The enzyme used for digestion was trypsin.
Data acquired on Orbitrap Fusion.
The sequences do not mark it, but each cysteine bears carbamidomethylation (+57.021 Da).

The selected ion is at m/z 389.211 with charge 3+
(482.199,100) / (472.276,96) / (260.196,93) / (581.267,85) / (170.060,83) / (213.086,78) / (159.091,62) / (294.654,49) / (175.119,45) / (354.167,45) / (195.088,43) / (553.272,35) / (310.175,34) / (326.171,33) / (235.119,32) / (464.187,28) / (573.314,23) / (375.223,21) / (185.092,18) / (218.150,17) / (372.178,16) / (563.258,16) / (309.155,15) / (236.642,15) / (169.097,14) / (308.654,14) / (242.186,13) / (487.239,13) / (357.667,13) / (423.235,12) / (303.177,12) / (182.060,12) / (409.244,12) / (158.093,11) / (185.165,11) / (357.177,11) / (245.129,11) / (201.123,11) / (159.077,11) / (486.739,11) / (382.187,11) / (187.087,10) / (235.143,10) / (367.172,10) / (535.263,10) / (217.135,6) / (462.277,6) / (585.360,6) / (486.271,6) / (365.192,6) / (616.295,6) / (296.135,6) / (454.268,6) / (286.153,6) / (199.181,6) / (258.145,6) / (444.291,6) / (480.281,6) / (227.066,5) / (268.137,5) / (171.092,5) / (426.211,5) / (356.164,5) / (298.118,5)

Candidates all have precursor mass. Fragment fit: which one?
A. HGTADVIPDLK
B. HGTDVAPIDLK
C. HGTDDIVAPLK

Option: A; peptide: HGTADVIPDLK. Ion matches (b and y): 11 for A, 7 for B and 4 for C.

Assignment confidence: 99%
Peak identities:
- y2, 260.20
- y3, 375.22
- y4, 472.28
- y4++, 236.64
- y5, 585.36
- y9++, 486.27
- b2, 195.09
- b3, 296.14
- b4, 367.17
- b5, 482.20
- b6, 581.27
- y2-H2O, 242.19
- y4-H2O, 454.27
- b5-H2O, 464.19
- b6-H2O, 563.26
- a3, 268.14
- a6, 553.27
- internal-IPD, 326.17
Likely interfering peptide: HPHPFLQDPAVYK/4 at m/z 387.95, with b2 235.12, y2 310.18, b3 372.18, y3 409.24, y4 480.28, b5 616.30